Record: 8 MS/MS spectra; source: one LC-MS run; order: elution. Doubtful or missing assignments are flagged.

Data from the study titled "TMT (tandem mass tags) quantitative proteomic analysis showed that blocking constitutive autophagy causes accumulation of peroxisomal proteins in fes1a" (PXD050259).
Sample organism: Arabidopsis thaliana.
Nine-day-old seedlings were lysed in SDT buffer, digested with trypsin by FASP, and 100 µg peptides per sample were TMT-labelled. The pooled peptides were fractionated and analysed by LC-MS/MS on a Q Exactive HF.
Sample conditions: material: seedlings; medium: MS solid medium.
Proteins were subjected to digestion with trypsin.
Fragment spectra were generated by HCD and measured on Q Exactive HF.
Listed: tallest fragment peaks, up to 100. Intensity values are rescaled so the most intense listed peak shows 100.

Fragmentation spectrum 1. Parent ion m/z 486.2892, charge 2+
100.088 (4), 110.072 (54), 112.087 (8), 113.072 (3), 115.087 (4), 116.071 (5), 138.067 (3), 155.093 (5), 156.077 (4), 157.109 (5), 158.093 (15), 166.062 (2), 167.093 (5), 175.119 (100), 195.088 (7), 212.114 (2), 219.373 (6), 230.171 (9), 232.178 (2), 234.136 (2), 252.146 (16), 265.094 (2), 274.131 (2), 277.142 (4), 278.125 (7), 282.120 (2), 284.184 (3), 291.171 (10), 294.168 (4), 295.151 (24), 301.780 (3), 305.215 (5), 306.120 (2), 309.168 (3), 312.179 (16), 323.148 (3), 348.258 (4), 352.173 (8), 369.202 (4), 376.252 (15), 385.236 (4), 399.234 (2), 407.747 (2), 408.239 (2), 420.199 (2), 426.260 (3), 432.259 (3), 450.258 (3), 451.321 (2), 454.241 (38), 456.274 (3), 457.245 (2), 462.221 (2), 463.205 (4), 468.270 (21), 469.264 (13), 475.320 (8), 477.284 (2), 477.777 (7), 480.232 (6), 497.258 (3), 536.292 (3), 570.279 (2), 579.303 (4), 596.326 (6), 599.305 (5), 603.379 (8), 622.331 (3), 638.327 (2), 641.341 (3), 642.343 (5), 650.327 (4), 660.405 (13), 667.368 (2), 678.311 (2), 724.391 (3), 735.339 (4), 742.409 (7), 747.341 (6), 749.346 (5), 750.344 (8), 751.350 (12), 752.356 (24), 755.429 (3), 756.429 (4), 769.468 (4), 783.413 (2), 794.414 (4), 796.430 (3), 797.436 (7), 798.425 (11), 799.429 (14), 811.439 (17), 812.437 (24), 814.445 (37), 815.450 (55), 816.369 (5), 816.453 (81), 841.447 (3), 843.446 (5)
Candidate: no peptide assigned

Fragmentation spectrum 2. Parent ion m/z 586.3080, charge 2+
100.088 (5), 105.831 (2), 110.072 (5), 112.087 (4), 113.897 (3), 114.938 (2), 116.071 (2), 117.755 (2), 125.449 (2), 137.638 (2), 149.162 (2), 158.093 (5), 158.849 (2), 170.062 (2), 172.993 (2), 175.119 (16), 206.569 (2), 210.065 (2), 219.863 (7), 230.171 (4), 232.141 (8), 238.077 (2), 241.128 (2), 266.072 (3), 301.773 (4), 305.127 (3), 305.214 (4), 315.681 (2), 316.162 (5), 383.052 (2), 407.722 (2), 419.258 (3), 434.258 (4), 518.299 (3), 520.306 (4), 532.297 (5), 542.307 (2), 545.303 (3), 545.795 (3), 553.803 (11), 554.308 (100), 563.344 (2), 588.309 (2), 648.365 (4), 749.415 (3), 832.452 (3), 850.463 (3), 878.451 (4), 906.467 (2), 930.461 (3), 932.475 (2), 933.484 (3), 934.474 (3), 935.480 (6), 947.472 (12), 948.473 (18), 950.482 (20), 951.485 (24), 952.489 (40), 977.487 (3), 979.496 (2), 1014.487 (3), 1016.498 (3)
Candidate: (+304.21)-NTQTTM(+15.99)R - 0.90
Fragment assignments: 554.308 precursor-CH4SO++ | 175.119 y1+ | 158.093 y1-NH3+ | 112.087 R-NH3 immonium | 305.214 cleaved tag | 520.306 b2+ | 648.365 b3+ | 749.415 b4+ | 419.258 b1+ | 850.463 b5+ | 305.127 y2-NH3+ | 832.452 b5-H2O+ | 588.309 y5-CH4SO+

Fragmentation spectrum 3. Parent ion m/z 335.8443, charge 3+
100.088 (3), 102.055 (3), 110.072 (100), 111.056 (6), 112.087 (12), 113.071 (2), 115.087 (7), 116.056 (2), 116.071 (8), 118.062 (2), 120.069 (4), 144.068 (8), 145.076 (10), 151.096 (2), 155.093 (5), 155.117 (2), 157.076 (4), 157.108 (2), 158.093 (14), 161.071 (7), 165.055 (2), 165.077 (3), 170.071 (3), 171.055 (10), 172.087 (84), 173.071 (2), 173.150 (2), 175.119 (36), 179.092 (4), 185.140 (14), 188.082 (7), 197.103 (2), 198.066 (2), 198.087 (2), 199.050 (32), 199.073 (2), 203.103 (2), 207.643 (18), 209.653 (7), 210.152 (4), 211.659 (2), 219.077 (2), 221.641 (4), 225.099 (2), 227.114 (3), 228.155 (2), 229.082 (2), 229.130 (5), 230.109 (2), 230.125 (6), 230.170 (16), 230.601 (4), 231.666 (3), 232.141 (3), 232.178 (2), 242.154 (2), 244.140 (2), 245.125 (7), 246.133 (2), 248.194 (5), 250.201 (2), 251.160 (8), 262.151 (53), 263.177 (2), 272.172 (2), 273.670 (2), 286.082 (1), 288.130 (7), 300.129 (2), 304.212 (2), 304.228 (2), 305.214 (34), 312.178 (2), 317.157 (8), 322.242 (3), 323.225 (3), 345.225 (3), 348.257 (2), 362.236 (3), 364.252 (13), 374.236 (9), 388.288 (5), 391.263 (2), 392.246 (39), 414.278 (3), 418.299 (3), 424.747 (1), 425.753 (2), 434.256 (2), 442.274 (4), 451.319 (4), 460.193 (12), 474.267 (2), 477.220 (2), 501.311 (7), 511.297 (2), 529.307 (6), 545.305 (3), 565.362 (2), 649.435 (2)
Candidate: no confident match

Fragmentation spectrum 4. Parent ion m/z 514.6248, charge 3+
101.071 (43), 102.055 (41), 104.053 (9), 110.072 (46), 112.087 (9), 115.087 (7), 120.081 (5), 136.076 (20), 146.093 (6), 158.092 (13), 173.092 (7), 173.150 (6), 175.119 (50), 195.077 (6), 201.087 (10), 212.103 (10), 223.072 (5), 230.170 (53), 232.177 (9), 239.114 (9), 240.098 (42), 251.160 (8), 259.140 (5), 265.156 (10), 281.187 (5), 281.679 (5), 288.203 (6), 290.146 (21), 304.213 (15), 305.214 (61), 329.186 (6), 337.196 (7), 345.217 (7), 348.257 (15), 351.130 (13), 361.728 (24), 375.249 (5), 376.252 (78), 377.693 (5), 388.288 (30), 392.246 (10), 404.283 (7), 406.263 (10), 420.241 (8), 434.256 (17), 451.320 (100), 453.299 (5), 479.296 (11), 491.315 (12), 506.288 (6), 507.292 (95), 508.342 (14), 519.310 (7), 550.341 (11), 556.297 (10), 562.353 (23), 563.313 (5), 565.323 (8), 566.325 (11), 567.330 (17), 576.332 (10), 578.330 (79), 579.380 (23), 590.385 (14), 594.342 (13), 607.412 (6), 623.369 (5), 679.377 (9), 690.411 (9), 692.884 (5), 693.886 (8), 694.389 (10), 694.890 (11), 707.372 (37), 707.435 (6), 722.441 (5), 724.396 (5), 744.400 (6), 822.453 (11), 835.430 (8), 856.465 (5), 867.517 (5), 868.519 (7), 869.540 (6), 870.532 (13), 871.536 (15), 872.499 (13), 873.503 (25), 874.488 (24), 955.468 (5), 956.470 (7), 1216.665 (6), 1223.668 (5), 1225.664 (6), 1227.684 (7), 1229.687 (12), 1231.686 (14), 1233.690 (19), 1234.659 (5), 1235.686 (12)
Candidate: (+304.21)-AMAEQQQK(+304.21) - 0.95
Fragment assignments: 451.320 y1+ | 507.292 b2+ | 578.330 b3+ | 376.252 b1+ | 305.214 cleaved tag | 101.071 Q immonium | 102.055 E immonium | 707.372 b4+ | 562.353 y2-NH3+ | 579.380 y2+ | 348.257 a1+ | 479.296 a2+ | 104.053 M immonium | 679.377 a4+ | 690.411 y3-NH3+ | 835.430 b5+ | 707.435 y3+ | 281.679 y2-NH3++

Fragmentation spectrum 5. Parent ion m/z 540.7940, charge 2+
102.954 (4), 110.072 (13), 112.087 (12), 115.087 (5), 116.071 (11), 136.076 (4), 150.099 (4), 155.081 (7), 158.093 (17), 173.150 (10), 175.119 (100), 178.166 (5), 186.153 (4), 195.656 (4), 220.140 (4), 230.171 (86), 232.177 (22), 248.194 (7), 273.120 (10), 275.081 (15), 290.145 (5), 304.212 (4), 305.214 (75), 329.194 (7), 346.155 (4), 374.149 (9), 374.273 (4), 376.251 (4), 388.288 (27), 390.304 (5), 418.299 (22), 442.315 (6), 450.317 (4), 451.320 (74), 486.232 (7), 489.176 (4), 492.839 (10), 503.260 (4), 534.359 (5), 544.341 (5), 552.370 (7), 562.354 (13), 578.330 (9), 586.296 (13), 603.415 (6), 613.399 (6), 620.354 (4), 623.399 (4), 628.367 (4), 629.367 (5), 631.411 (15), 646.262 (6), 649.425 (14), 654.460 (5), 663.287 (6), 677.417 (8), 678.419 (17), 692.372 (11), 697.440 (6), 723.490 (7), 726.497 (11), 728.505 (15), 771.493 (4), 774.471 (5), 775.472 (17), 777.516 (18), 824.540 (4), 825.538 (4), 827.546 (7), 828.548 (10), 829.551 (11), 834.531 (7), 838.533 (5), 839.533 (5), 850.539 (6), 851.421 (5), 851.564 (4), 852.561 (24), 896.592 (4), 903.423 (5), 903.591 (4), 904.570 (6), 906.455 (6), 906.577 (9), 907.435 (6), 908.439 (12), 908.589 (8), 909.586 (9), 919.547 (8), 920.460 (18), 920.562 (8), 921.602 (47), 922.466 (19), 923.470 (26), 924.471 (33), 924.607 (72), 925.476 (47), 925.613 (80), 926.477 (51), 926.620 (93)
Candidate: no reliable match

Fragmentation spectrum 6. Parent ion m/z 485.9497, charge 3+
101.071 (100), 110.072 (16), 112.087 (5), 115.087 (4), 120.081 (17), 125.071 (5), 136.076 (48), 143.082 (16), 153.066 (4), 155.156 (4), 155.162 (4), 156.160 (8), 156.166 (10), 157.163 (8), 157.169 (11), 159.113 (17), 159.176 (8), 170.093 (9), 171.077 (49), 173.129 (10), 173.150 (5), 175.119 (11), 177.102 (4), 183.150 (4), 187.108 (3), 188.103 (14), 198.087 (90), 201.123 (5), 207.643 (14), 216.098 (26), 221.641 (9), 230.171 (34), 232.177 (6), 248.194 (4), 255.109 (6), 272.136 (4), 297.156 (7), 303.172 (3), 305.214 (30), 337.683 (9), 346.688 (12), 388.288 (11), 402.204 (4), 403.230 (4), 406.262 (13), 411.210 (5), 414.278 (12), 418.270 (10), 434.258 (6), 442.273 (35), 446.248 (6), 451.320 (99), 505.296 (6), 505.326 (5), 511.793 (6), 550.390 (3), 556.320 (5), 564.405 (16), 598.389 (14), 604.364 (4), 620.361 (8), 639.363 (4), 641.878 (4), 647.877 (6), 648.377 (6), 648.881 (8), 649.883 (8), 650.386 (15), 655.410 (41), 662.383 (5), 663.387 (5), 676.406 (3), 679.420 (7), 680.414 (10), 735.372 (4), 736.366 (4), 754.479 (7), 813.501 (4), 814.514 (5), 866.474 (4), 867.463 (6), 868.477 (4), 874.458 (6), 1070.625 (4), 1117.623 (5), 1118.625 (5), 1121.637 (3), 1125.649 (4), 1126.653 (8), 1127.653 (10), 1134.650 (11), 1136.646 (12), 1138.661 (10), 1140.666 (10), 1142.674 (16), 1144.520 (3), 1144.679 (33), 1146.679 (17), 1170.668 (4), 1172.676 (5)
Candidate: (+304.21)-HYSEAIK(+304.21) - 0.55
Fragment assignments: 451.320 y1+ | 136.076 Y immonium | 442.273 b1+ | 305.214 cleaved tag | 110.072 H immonium | 564.405 y2+ | 346.688 b3++ | 414.278 a1+ | 221.641 b1++ | 337.683 b3-H2O++ | 411.210 b4++ | 402.204 b4-H2O++ | 303.172 b2++

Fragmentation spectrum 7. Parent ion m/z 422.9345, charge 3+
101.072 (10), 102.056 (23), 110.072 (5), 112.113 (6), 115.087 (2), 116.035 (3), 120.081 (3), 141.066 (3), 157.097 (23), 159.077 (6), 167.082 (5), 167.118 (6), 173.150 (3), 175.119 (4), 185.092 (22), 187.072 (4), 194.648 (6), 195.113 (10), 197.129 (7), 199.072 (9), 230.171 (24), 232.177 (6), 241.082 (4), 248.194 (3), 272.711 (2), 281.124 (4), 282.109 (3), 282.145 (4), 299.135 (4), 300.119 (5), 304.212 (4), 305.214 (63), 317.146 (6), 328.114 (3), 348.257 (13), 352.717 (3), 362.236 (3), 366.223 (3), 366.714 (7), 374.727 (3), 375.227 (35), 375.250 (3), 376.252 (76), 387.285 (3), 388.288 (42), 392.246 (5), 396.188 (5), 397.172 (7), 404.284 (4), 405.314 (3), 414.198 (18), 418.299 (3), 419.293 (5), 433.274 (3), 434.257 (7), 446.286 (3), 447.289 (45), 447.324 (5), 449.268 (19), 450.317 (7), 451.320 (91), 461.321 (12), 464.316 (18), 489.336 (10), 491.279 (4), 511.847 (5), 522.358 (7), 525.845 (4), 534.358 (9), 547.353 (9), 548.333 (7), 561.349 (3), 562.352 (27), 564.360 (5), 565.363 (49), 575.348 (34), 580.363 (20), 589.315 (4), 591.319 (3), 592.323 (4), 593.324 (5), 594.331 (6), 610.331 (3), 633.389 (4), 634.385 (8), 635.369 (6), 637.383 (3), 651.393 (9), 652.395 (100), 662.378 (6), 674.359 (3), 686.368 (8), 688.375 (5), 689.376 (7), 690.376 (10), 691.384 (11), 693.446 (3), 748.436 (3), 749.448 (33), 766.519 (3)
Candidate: no confident match

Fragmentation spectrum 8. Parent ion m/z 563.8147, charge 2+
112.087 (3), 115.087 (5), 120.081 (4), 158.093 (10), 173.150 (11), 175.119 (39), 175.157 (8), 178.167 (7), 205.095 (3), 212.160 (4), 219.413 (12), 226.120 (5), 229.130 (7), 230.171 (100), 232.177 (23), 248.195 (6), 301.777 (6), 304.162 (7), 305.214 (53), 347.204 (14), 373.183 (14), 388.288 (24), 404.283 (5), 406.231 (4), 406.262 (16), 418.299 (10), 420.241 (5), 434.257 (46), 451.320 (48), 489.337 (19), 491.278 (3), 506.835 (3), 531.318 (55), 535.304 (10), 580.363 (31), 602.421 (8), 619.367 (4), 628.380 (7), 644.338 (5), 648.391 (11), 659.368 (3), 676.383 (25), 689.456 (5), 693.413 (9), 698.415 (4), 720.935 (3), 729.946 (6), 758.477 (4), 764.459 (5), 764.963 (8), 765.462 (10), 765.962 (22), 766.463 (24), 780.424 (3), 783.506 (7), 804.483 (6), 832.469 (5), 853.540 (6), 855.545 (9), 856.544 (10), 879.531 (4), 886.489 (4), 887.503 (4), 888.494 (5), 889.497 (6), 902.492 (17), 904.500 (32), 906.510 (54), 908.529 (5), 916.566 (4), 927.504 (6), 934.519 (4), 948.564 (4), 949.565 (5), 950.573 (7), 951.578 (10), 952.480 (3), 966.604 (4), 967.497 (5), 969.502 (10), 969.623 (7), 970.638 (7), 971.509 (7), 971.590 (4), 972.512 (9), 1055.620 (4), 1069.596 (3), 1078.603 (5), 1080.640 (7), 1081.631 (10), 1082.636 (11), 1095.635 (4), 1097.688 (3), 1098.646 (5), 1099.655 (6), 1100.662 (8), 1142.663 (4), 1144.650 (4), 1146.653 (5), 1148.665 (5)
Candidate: unidentified